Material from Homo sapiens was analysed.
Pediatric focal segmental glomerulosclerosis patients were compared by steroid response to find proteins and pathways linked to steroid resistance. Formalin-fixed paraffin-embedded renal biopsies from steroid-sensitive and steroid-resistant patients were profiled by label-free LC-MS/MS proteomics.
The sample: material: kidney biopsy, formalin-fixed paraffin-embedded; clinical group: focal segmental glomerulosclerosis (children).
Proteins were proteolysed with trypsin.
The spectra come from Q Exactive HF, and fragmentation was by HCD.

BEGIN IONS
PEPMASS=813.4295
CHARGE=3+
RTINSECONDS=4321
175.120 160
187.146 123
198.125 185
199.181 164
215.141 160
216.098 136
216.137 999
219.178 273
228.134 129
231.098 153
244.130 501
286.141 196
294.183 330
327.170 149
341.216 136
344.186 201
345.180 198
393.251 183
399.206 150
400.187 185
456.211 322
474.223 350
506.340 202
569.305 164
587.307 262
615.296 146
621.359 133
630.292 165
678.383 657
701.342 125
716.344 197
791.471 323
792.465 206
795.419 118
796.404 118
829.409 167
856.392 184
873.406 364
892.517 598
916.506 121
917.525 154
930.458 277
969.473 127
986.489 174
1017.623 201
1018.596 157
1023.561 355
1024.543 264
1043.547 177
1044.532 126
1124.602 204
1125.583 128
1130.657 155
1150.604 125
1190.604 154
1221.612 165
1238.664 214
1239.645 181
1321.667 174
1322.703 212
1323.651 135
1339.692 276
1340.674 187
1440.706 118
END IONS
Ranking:
1. (cam)-SVTELNGDIITNTMTLGDIVFK - more likely than not
Peaks accounted for: a2 216.14, y6 678.38, y8 892.52, b2 244.13, b8 873.41, y9 1023.56, b4 474.22, y2 294.18, y7 791.47, b4-H2O 456.21, y12 1339.69, b5 587.31, y11 1238.66, y10 1124.60, y4 506.34, internal TEL 344.19, b3 345.18, internal GDI 286.14, internal LNGD 400.19, y3 393.25, y12-H2O 1321.67, b9 986.49, y11-NH3 1221.61, b5-H2O 569.31, internal IT 215.14, internal TE 231.10, b3-H2O 327.17, internal TN 216.10, y5 621.36, internal LN 228.13, b9-NH3 969.47, b6 701.34, internal IT-CO 187.15